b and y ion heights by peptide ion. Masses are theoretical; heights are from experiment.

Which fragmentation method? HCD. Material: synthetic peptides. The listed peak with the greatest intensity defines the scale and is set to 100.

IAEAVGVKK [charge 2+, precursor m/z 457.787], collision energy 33
147.1128 12 y1
185.1284 48 b2
275.2078 30 y2
314.1711 11 b3
365.7265 3 y7^2+
374.2762 5 y3
385.2082 6 b4
401.2451 13 y8^2+
431.2976 32 y4
530.3661 23 y5
541.2980 2 b6
601.4032 42 y6
730.4457 82 y7
801.4828 100 y8

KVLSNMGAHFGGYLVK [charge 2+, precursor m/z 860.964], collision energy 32
147.1128 64 y1
228.1707 25 b2
246.1812 42 y2
341.2547 19 b3
359.2653 19 y3
469.7475 11 b9^2+
543.2817 8 b10^2+
571.7924 8 b11^2+
579.3501 11 y5
600.3032 44 b12^2+
636.3715 42 y6
647.3240 17 y12^2+
681.8348 100 b13^2+
690.8401 28 y13^2+
738.3768 97 b14^2+
747.3821 78 y14^2+
783.4399 53 y7
787.9110 47 b15^2+
796.9163 19 y15^2+
801.4287 14 b8
920.4988 50 y8
938.4877 25 b9
991.5359 14 y9
1048.5575 72 y10
1142.5775 8 b11
1179.5979 33 y11
1199.5990 11 b12
1293.6409 28 y12
1362.6624 31 b13
1380.6729 81 y13
1475.7463 28 b14
1493.7570 36 y14
1592.8253 8 y15

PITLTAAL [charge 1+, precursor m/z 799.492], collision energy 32
203.1390 5 y2
211.1441 46 b2
312.1918 100 b3
375.2238 6 y4
425.2758 34 b4
526.3235 24 b5
597.3607 19 b6
668.3978 18 b7

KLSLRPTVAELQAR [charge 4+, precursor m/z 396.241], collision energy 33
175.1190 45 y1
187.6110 2 y3^2+
242.1863 6 b2
244.1530 3 y4^2+
246.1561 71 y2
299.7054 2 b5^2+
348.2318 1 b6^2+
374.2146 100 y3
398.7556 20 b7^2+
448.2898 33 b8^2+
483.8084 33 b9^2+
487.2987 35 y4
548.3297 20 b10^2+
598.4035 3 b5
604.8717 1 b11^2+
616.3413 9 y5
687.3784 2 y6
727.4279 2 y13^2+
796.5040 5 b7
895.5724 6 b8
966.6095 9 b9
1095.6521 6 b10

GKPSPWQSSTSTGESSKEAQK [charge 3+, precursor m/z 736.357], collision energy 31
147.1128 15 y1
186.1237 37 b2
275.1714 5 y2
346.2085 13 y3
370.2085 5 b4
389.2087 12 y7^2+
475.2511 9 y4
482.2407 9 y9^2+
532.7646 7 y10^2+
576.2806 8 y11^2+
603.3461 6 y5
670.3204 6 y13^2+
690.3781 10 y6
713.8364 19 y14^2+
777.4101 27 y7
777.8657 22 y15^2+
802.8630 5 b16^2+
868.4312 5 b8
870.9054 16 y16^2+
906.4527 8 y8
919.4318 100 y17^2+
962.9478 26 y18^2+
963.4742 50 y9
1011.4742 80 y19^2+
1064.5219 16 y10
1151.5538 19 y11
1252.6016 10 y12
1339.6335 6 y13
1426.6656 13 y14

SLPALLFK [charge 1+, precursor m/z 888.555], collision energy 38
147.1128 43 y1
201.1234 31 b2
294.1812 91 y2
298.1761 66 b3
369.2133 100 b4
407.2653 51 y3
482.2973 34 b5
520.3494 20 y4
591.3865 9 y5
595.3813 6 b6
688.4392 37 y6

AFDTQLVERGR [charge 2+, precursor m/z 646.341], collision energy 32
175.1190 6 y1
219.1128 8 b2
232.1404 7 y2
334.1397 9 b3
365.2219 1 y6^2+
388.2415 11 y3
429.2512 1 y7^2+
435.1874 5 b4
479.7751 100 y8^2+
517.2841 4 y4
537.2885 14 y9^2+
563.2460 2 b5
610.8228 6 y10^2+
616.3525 5 y5
676.3301 4 b6
729.4366 5 y6
1060.5422 3 b9
1073.5698 2 y9
1117.5636 4 b10

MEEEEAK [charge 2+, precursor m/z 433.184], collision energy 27
147.1128 10 y1
218.1499 22 y2
261.0904 29 b2
347.1925 8 y3
390.1329 4 b3
476.2351 13 y4
519.1755 2 b4
605.2777 88 y5
734.3203 100 y6

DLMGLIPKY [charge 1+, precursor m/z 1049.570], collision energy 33
229.1183 9 b2
310.1761 18 y2
360.1588 10 b3
407.2289 100 y3
417.1802 78 b4
520.3130 13 y4
530.2643 64 b5
643.3484 8 b6
690.4185 2 y6
821.4590 1 y7
934.5430 1 y8

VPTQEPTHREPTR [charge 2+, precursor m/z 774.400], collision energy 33
175.1190 58 y1
197.1284 19 b2
373.2194 100 y3
426.2347 13 b4
497.2649 86 y8^2+
502.2620 25 y4
555.2773 31 b5
561.7861 10 y9^2+
625.8154 9 y10^2+
676.3393 38 y11^2+
724.8657 80 y12^2+
753.3777 36 b7
993.5225 35 y8
1046.5377 9 b9
1175.5803 57 b10

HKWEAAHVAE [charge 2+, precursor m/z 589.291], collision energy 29
148.0604 4 y1
219.0975 9 y2
266.1612 28 b2
318.1660 3 y3
430.7117 86 b7^2+
452.2405 8 b3
455.2249 8 y4
480.2459 100 b8^2+
515.7645 54 b9^2+
520.7616 9 y9^2+
581.2831 5 b4
597.2991 6 y6
652.3202 6 b5
723.3573 13 b6
726.3417 5 y7
860.4162 9 b7
912.4210 36 y8
1040.5160 6 y9

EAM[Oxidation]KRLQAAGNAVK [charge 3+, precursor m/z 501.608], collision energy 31
147.1128 100 y1
201.0870 8 b2
216.1343 3 y4^2+
246.1812 18 y2
317.2183 3 y3
348.1224 3 b3
472.7527 4 b8^2+
488.2827 12 y5
508.2713 3 b9^2+
514.3040 23 y10^2+
536.7820 7 b10^2+
559.3198 15 y6
578.3515 35 y11^2+
593.8035 37 b11^2+
629.3221 51 b12^2+
630.3569 31 y7
651.8692 30 y12^2+
678.8563 14 b13^2+
687.3878 7 y13^2+
871.4996 3 y9
873.4611 4 b7

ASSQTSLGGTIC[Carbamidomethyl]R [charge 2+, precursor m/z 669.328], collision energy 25
159.0764 7 b2
175.1190 5 y1
335.1496 11 y2
374.1670 8 b4
448.2337 7 y3
475.2147 12 b5
546.7770 6 y10^2+
549.2814 7 y4
562.2467 5 b6
590.2930 10 y11^2+
606.3028 23 y5
633.8090 3 y12^2+
663.3243 100 y6
675.3308 7 b7
732.3522 3 b8
776.4083 29 y7
863.4404 43 y8
964.4880 36 y9
1092.5466 3 y10
1179.5786 3 y11